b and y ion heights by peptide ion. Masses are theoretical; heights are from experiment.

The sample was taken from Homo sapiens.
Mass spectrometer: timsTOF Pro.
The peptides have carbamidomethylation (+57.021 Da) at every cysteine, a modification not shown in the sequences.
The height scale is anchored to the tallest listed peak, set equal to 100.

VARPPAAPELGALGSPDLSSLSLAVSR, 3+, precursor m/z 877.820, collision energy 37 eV
521.32 53 b5
530.30 40 b11++
565.82 55 b12++
622.36 52 b13++
622.85 81 y12++
632.37 36 y6
650.87 100 b14++
663.39 48 b7
666.36 30 y13++
694.39 50 b15++
694.87 37 y14++
745.46 32 y7
751.41 49 y15++
800.43 53 b17++
856.97 30 b18++
889.49 33 b9
919.52 39 y9
1002.57 50 b10
1032.60 47 y10
1059.59 20 b11
1130.63 30 b12
1147.63 17 y11
1244.68 31 y12
1300.74 5 b14
1388.74 31 y14

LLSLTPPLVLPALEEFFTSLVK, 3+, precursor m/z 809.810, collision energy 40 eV
547.34 52 y5
835.53 100 b8
841.48 81 y7
934.60 52 b9
970.52 64 y8
1283.69 49 y11
1380.74 60 y12

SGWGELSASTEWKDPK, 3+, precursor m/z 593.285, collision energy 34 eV
337.19 22 y5++
630.29 58 b6
673.37 49 y5
717.32 32 b7
724.36 100 y13++
903.46 38 y7
990.49 25 y8
1061.53 52 y9
1148.56 35 y10

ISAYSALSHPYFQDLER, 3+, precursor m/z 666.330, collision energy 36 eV
272.16 25 b3
417.25 36 y3
435.22 16 b4
522.26 24 b5
532.27 7 y4
534.26 36 y8++
593.29 22 b6
602.79 60 y9++
646.31 50 y10++
660.33 39 y5
669.33 27 b12++
702.85 48 y11++
738.37 61 y12++
781.88 53 y13++
807.40 23 y6
863.42 19 y14++
898.93 44 y15++
942.45 78 y16++
970.46 34 y7
1067.52 100 y8
1204.57 22 y9
1291.61 19 y10
1404.69 22 y11
1475.73 24 y12

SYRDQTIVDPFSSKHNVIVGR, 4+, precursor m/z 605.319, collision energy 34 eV
331.21 88 y3
397.74 100 y7++
407.20 79 b3
432.71 81 b7++
444.29 72 y4
505.30 93 y9++
548.81 72 y10++
622.35 80 y11++
650.29 67 b5
657.40 83 y6
670.88 87 y12++
751.34 53 b6
777.92 53 y14++
794.46 60 y7
864.42 7 b7
922.56 39 y8
963.49 18 b8
1006.53 65 y18++
1009.59 25 y9
1078.52 25 b9